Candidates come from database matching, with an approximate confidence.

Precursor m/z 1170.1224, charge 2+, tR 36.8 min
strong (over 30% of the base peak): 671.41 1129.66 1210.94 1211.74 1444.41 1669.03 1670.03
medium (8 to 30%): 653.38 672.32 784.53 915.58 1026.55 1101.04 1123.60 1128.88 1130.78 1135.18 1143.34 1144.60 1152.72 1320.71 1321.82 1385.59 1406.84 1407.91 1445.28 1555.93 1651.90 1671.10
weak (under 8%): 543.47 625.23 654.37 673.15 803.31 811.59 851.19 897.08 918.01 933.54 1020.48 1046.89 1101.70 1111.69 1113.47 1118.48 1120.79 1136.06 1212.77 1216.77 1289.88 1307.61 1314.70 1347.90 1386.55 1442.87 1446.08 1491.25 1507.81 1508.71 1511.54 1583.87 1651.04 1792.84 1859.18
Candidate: ILYDVLDTPVSPELLPPDASGK (0.99)
Modified residues: none | Calculated monoisotopic mass: 2338.2308 Da | Precursor error: -0.2 ppm | Backbone bonds with an ion: 9 of 21 | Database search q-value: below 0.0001 | From protein: Glutamine-dependent NAD(+) synthetase (nadE, A0ABT5USP7) | Protein positions: 518-539 | Taxon: Eubacterium limosum | Observed mass: 2338.230 Da | Residues whose order the peaks leave open: I1-D4, V5-D7, P9-V10, P16-K22
Fragment ions:
653.38 → y7-H2O
671.41 → y7
672.32 → y7+i
784.53 → y8
915.58 → b8-H2O
918.01 → y18^2
933.54 → b8
1026.55 → y10
1101.70 → a10
1111.69 → b10-H2O
1123.60 → y11
1129.66 → b10
1130.78 → b10+i
1210.94 → y12
1211.74 → y12+i
1216.77 → b11
1406.84 → y14
1442.87 → b13
1507.81 → y15
1508.71 → y15+i
1555.93 → b14
1651.04 → b15-H2O
1669.03 → b15
1670.03 → b15+i

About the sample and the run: The origin of the sample is Eubacterium limosum. Experimental condition: strain: ATCC 8486; material: cells; medium: defined medium with 50 mM proline betaine; treatment: growth substrate proline betaine. Enzyme: trypsin. Recorded on Orbitrap Fusion. Expect fragment mass errors of up to 0.5 m/z.